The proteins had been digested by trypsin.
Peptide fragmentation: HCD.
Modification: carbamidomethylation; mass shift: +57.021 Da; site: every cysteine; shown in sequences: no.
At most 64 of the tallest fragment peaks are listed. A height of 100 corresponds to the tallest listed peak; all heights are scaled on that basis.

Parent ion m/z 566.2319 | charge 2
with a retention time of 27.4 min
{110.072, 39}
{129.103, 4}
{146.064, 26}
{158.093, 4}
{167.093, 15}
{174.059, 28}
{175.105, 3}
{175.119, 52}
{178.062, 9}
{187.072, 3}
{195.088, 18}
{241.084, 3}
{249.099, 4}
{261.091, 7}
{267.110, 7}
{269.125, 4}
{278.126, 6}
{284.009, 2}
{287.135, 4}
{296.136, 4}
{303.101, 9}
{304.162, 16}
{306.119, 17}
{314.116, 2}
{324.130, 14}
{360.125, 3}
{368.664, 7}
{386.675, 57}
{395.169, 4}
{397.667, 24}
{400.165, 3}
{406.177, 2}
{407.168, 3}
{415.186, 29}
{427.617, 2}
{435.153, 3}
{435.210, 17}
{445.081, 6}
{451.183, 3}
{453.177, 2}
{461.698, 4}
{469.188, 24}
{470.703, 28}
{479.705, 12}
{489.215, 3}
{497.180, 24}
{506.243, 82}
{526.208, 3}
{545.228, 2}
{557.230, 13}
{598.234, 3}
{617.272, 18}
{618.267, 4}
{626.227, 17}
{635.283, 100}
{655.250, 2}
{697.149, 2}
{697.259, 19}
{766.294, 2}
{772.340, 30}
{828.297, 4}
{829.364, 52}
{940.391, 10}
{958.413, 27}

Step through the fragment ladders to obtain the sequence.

Since the precursor at m/z 566.2319 has charge 2+, its neutral mass is 1130.449 Da.

y ladder, read from the C-terminal end, beginning with water plus a proton (19.018):
y1 175.119: +156.101 = R
y2 304.162: +129.043 = E
y3 435.210: +131.048 = M
y4 506.243: +71.033 = A
y5 635.283: +129.040 = E
y6 772.340: +137.057 = H
y7 829.364: +57.024 = G
y8 958.413: +129.049 = E
Spacing between the final y ion and MH+: 173.04 = M with the terminal +42.01

b series (read from the N-terminus; start 1.007, a proton):
b1 174.059: +173.052 = M with the terminal +42.01
b2 303.101: +129.042 = E
b3 360.125: +57.024 = G
b4 497.180: +137.055 = H
b5 626.227: +129.047 = E
b6 697.259: +71.032 = A
b7 828.297: +131.038 = M
Whole peptide (MH+, less water) minus the last b ion: 285.15 = a gap consistent with E + R, or V + W

The assignment is (+42.01)-MEGHEAMER, and calculation gives its mass as 1130.448 Da.

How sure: 99%
Assigned peaks:
110.072  immonium H
146.064  a1
158.093  y1-NH3
167.093  int(GH-CO)
174.059  b1
175.119  y1
187.072  int(EG)
195.088  int(GH)
249.099  b4++
261.091  int(ME)
267.110  int(HE)
287.135  y2-NH3
303.101  b2
304.162  y2
306.119  int(EGH-H2O)
324.130  int(EGH)
360.125  b3
386.675  y6++
395.169  int(GHEA)
406.177  y7-H2O++
415.186  y7++
435.210  y3
453.177  int(EGHE)
469.188  a4
470.703  y8-H2O++
479.705  y8++
489.215  y4-NH3
497.180  b4
506.243  y4
557.230  prec-H2O++
598.234  a5
617.272  y5-H2O
618.267  y5-NH3
626.227  b5
635.283  y5
697.259  b6
772.340  y6
828.297  b7
829.364  y7
940.391  y8-H2O
958.413  y8